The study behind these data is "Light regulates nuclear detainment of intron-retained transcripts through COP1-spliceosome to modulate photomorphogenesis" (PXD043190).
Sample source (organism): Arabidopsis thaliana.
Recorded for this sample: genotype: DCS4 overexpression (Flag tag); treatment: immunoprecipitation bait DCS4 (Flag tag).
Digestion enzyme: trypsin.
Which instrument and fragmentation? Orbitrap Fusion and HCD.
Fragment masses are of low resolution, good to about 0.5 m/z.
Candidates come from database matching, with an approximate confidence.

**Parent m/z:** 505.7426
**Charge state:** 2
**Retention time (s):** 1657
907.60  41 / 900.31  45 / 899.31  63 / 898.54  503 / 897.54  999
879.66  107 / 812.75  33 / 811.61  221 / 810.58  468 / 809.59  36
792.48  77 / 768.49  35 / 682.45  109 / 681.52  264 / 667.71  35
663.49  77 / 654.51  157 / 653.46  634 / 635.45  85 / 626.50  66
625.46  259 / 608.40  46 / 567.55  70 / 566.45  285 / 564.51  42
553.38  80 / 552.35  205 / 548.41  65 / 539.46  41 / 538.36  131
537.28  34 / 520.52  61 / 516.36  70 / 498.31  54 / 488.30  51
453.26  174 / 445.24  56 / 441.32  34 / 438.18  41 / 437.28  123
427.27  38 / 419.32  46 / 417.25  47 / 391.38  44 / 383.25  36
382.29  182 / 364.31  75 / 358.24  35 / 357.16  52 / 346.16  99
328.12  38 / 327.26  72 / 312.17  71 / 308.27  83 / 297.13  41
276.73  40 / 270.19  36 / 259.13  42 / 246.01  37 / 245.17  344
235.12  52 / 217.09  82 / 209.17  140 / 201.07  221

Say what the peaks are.
245.17 is y2 +PE, 382.29 is y3 +H, 453.26 is y4 +A, 552.35 is y5 +V, 276.73 is y5^2+, 681.52 is y6 +E, 810.58 is y7 +E, 897.54 is y8 +S, 201.07 is b2 +IS, 364.31 is y3-18, 663.49 is y6-18, 792.48 is y7-18, 312.17 is b3-18, 441.32 is b4-18, 383.25 is y3 iso1, 553.38 is y5 iso1, 682.45 is y6 iso1, 811.61 is y7 iso1, 898.54 is y8 iso1

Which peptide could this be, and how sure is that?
{"ISEEVAHPE": 0.99}

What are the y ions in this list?
y2, y3, y4, y5, y6, y7 and y8.

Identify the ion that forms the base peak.
m/z 897.54 = y8; the last 8 residues (SEEVAHPE), charge 1+.